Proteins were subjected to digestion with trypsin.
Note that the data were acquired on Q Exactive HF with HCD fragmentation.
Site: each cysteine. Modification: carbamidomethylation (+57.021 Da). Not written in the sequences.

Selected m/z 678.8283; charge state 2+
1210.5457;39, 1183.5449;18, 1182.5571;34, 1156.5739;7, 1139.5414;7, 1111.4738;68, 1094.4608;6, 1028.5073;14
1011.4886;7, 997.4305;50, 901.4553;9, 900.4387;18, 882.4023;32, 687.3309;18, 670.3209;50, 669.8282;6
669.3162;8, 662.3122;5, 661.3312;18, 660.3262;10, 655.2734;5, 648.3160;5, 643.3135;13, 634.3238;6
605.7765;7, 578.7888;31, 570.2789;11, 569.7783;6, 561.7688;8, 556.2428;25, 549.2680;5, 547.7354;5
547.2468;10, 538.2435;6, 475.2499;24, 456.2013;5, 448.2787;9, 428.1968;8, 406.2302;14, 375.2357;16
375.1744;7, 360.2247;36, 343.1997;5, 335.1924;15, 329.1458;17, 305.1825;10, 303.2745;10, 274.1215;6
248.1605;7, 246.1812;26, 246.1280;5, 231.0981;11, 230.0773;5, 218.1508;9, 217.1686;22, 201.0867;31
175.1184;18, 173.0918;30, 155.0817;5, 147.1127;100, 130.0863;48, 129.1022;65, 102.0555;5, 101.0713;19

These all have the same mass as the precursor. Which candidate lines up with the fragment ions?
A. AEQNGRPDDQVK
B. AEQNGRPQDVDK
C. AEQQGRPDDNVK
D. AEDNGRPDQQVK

Answer: C
Matched b and y ions per candidate: 12 for A, 9 for B, 18 for C and 10 for D.

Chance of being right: 99%
Interpreted peaks: immonium Q (101.0713) | immonium E (102.0555) | y(1)-H2O+ (129.1022) | y(1)-NH3+ (130.0863) | y(1)+ (147.1127) | a(2)+ (173.0918) | b(2)+ (201.0867) | DN internal (230.0773) | y(2)+ (246.1812) | b(3)+ (329.1458) | y(3)-NH3+ (343.1997) | y(3)+ (360.2247) | y(4)+ (475.2499) | b(10)-NH3++ (547.7354) | b(10)++ (556.2428) | y(10)-H2O++ (569.7783) | y(10)-NH3++ (570.2789) | y(10)++ (578.7888) | b(11)++ (605.7765) | y(11)++ (643.3135) | y(6)-H2O+ (669.3162) | prec-H2O++ (669.8282) | b(6)+ (670.3209) | y(6)+ (687.3309) | b(8)+ (882.4023) | b(9)+ (997.4305) | y(9)-NH3+ (1011.4886) | y(9)+ (1028.5073) | b(10)-NH3+ (1094.4608) | b(10)+ (1111.4738) | y(10)-NH3+ (1139.5414) | y(10)+ (1156.5739) | a(11)+ (1182.5571) | b(11)+ (1210.5457)